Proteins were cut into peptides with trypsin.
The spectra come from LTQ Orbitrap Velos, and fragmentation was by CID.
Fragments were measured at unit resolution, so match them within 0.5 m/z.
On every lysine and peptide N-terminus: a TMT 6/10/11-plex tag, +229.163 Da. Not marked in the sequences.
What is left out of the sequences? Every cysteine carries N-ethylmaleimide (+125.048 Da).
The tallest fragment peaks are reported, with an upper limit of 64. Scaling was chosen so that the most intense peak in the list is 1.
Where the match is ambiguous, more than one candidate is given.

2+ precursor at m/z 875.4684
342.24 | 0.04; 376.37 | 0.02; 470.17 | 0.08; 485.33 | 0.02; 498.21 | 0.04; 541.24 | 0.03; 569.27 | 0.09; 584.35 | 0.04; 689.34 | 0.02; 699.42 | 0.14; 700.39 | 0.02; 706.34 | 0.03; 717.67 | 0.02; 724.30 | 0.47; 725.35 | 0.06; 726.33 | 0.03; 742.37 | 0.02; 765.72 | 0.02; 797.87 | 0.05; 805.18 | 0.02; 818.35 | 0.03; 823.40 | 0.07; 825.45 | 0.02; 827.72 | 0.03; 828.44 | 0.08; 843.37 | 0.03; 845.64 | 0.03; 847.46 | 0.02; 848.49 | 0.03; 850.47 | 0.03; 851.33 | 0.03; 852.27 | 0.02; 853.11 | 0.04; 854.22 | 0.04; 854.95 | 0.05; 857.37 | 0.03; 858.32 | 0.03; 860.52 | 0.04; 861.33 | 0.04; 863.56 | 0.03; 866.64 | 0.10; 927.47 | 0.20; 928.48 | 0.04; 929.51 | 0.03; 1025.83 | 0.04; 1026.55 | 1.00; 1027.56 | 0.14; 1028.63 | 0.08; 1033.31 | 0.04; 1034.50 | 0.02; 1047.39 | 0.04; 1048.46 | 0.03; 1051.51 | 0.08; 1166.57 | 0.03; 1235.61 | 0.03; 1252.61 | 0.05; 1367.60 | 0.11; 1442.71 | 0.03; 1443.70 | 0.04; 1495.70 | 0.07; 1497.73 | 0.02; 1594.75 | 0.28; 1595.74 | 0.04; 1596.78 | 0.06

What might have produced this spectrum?
  VGVVDEVVPEDQVH 99%

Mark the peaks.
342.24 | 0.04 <unassigned>; 376.37 | 0.02 <unassigned>; 470.17 | 0.08 <unassigned>; 485.33 | 0.02 <b3>; 498.21 | 0.04 <y4>; 541.24 | 0.03 <unassigned>; 569.27 | 0.09 <unassigned>; 584.35 | 0.04 <b4>; 689.34 | 0.02 <unassigned>; 699.42 | 0.14 <b5>; 700.39 | 0.02 <b5 isotope>; 706.34 | 0.03 <y6-H2O>; 717.67 | 0.02 <unassigned>; 724.30 | 0.47 <y6>; 725.35 | 0.06 <y6 isotope>; 726.33 | 0.03 <unassigned>; 742.37 | 0.02 <unassigned>; 765.72 | 0.02 <unassigned>; 797.87 | 0.05 <unassigned>; 805.18 | 0.02 <unassigned>; 818.35 | 0.03 <unassigned>; 823.40 | 0.07 <y7>; 825.45 | 0.02 <unassigned>; 827.72 | 0.03 <unassigned>; 828.44 | 0.08 <b6>; 843.37 | 0.03 <unassigned>; 845.64 | 0.03 <unassigned>; 847.46 | 0.02 <unassigned>; 848.49 | 0.03 <unassigned>; 850.47 | 0.03 <unassigned>; 851.33 | 0.03 <unassigned>; 852.27 | 0.02 <unassigned>; 853.11 | 0.04 <unassigned>; 854.22 | 0.04 <unassigned>; 854.95 | 0.05 <unassigned>; 857.37 | 0.03 <unassigned>; 858.32 | 0.03 <unassigned>; 860.52 | 0.04 <unassigned>; 861.33 | 0.04 <unassigned>; 863.56 | 0.03 <unassigned>; 866.64 | 0.10 <parent-H2O++>; 927.47 | 0.20 <b7>; 928.48 | 0.04 <b7 isotope>; 929.51 | 0.03 <unassigned>; 1025.83 | 0.04 <unassigned>; 1026.55 | 1.00 <b8>; 1027.56 | 0.14 <b8 isotope>; 1028.63 | 0.08 <unassigned>; 1033.31 | 0.04 <unassigned>; 1034.50 | 0.02 <unassigned>; 1047.39 | 0.04 <unassigned>; 1048.46 | 0.03 <unassigned>; 1051.51 | 0.08 <y9>; 1166.57 | 0.03 <y10>; 1235.61 | 0.03 <unassigned>; 1252.61 | 0.05 <b10>; 1367.60 | 0.11 <b11>; 1442.71 | 0.03 <unassigned>; 1443.70 | 0.04 <unassigned>; 1495.70 | 0.07 <b12>; 1497.73 | 0.02 <unassigned>; 1594.75 | 0.28 <b13>; 1595.74 | 0.04 <b13 isotope>; 1596.78 | 0.06 <unassigned>

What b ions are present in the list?
b3, b4, b5, b6, b7, b8, b10, b11, b12 and b13.